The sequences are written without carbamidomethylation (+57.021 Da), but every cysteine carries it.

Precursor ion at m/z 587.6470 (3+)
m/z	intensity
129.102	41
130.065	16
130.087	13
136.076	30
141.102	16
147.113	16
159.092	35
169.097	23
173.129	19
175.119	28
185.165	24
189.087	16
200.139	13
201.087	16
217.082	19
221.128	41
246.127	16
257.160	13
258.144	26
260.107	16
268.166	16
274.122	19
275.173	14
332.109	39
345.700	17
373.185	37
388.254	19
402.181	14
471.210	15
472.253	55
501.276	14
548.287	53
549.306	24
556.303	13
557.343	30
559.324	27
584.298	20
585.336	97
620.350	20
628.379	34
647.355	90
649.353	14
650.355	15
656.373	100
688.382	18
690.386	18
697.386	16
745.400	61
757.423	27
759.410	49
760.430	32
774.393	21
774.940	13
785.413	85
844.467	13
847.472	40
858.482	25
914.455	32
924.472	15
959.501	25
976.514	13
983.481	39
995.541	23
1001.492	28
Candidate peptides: {"RSEVLAEESIVCLQK": "99%"}
Modified residues: only the fixed ones
Elemental formula: C74H129N21O26S
Monoisotopic mass: 1759.9138 Da
Precursor error: +3.0 ppm
Matched intensity: 62%
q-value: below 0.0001
Protein: Protein regulator of cytokinesis 1 (PRC1, O43663)
Position in protein: 3-17
Protein's organism: Homo sapiens
Order not shown by the fragments: R1-S2
Explained peaks: 656.373: b6, 585.336: b5, 647.355: y5, 785.413: b7, 472.253: b4, 548.287: y4, 759.410: y13^2, 129.102: y1-H2O, 847.472: y7, 983.481: b9-H2O, 373.185: b3, 628.379: a6, 760.430: y6, 914.455: b8, 557.343: a5, 1001.492: b9, 757.423: a7, 258.144: y2-NH3, 959.501: y8-NH3, 274.122: internal-CL, 388.254: y3, 217.082: internal-SE, 201.087: internal-AE, 246.127: internal-CL-CO, 260.107: internal-VC, 147.113: y1, 189.087: internal-SE-CO, 275.173: y2, 402.181: internal-CLQ, 976.514: y8, 130.087: y1-NH3, 257.160: y2-H2O

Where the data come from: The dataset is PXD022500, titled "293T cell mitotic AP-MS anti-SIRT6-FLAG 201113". Organism(s): Homo sapiens. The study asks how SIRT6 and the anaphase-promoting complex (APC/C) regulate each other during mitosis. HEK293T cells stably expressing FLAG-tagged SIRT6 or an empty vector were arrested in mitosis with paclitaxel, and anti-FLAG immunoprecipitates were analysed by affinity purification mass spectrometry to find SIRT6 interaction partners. Conditions of this sample: strain: HEK293T; material: cells; treatment: paclitaxel (mitotic arrest); time: mitosis; medium: DMEM with 10% fetal bovine serum; extract: anti-FLAG immunoprecipitation, in-gel digest. The peptides come from proteins digested with trypsin. Tandem mass spectra were obtained on Q Exactive HF by means of HCD fragmentation.